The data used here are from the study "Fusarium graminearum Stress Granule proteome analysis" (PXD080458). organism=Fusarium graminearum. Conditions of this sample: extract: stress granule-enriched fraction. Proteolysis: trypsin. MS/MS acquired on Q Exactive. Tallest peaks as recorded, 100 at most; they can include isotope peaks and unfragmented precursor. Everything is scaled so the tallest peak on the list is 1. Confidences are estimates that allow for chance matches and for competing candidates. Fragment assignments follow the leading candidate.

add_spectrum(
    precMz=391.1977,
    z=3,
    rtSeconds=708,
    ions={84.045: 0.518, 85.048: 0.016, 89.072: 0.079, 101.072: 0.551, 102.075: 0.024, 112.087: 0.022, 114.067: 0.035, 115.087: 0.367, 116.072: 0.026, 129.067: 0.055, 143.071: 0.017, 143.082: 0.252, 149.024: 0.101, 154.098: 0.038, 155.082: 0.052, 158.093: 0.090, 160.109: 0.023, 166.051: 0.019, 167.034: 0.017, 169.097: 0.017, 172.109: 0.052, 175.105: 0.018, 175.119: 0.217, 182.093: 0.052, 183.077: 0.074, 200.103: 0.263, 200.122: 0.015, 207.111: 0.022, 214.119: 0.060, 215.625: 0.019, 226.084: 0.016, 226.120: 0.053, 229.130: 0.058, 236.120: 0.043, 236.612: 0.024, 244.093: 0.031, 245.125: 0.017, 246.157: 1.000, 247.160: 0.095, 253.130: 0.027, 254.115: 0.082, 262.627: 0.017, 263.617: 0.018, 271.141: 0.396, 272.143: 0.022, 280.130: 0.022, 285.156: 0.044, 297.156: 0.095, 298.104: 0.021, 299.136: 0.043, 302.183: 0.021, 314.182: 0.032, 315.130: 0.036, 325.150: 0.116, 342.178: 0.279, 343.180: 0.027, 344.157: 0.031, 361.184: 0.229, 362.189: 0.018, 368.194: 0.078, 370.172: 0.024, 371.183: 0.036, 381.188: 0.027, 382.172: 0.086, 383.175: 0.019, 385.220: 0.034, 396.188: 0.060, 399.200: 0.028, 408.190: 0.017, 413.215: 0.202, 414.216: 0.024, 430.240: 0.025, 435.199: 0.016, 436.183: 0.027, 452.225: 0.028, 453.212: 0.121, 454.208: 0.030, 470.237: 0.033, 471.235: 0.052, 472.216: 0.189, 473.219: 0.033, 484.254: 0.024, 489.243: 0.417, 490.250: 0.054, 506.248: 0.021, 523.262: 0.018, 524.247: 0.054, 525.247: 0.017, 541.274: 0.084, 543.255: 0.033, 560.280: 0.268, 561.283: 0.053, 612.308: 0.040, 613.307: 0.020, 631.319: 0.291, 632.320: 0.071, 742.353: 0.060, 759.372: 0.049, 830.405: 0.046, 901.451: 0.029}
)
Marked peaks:
175.119 y1
246.157 y2
361.184 y3
489.243 y4
245.125 y4++
560.280 y5
631.319 y6
759.372 y7
901.451 y9
143.082 b2
271.141 b3
342.178 b4
413.215 b5
541.274 b6
612.308 b7
158.093 y1-NH3
229.130 y2-NH3
344.157 y3-NH3
471.235 y4-H2O
472.216 y4-NH3
236.120 y4-H2O++
236.612 y4-NH3++
543.255 y5-NH3
742.353 y7-NH3
371.183 y7-H2O++
506.248 y10-H2O++
253.130 b3-H2O
254.115 b3-NH3
325.150 b4-NH3
396.188 b5-NH3
523.262 b6-H2O
524.247 b6-NH3
115.087 a2
314.182 a4
385.220 a5
172.109 int. AQ-CO
200.103 int. AQ
244.093 int. QD
315.130 int. AQD
399.200 int. QAAQ
84.045 imm. Q-NH3
101.072 imm. Q
112.087 imm. R-NH3
85.048 imm. Q-NH3 iso1
102.075 imm. Q iso1
247.160 y2 iso1
272.143 b3 iso1
343.180 b4 iso1
362.189 y3 iso1
414.216 b5 iso1
473.219 y4-NH3 iso1
490.250 y4 iso1
525.247 b6-NH3 iso1
561.283 y5 iso1
613.307 b7 iso1
632.320 y6 iso1
Suggested sequence: AAQAAQAAQDAR 99%
Mods: none
Elemental formula: C46H78N18O18
Mass error: -2.5 ppm
Share of listed intensity explained: 81%
Bonds covered: 10 of 11
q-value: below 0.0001
Protein match: 40S ribosomal protein S3 (FUG_LOCUS465452, A0A2H3HTA7)
Protein positions: 234-245
Organism: Gibberella zeae